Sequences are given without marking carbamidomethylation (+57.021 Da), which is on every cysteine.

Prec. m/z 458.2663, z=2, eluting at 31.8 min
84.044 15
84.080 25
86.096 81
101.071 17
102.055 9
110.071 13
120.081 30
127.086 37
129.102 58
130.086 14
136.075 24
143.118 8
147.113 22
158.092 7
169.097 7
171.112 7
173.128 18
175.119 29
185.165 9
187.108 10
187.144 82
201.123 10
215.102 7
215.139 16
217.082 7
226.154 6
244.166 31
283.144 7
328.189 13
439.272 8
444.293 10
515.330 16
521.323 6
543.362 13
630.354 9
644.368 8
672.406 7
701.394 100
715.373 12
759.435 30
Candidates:
#1 TLGEIVQR | 99%
Modifications: none
Molecular formula: C39H70N12O13
Calculated mass: 914.5185 Da
Precursor mass error: -0.5 ppm
Cleavages seen: 4 of 7
Protein's organism: Toxoplasma gondii
Measured neutral mass: 914.518 Da
Order not fixed by the main ion series: T1-L2, I5-Q7
Fragment annotation: 175.119 [y1], 515.330 [y4], 644.368 [y5], 701.394 [y6], 215.139 [b2], 158.092 [y1-NH3], 187.144 [a2], 244.166 [a3], 143.118 [internal LG-CO], 171.112 [internal LG], 84.044 [E-H2O immonium], 86.096 [L/I immonium], 101.071 [Q immonium], 102.055 [E immonium]

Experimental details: The sample analysed here came from Toxoplasma gondii ME49. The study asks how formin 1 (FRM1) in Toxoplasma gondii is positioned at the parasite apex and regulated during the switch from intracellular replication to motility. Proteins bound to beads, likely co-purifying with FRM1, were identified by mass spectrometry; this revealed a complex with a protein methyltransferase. Experimental condition: strain: ME49; extract: in-gel tryptic digest. The protein sample was treated with trypsin for digestion. MS/MS acquired on Orbitrap Eclipse.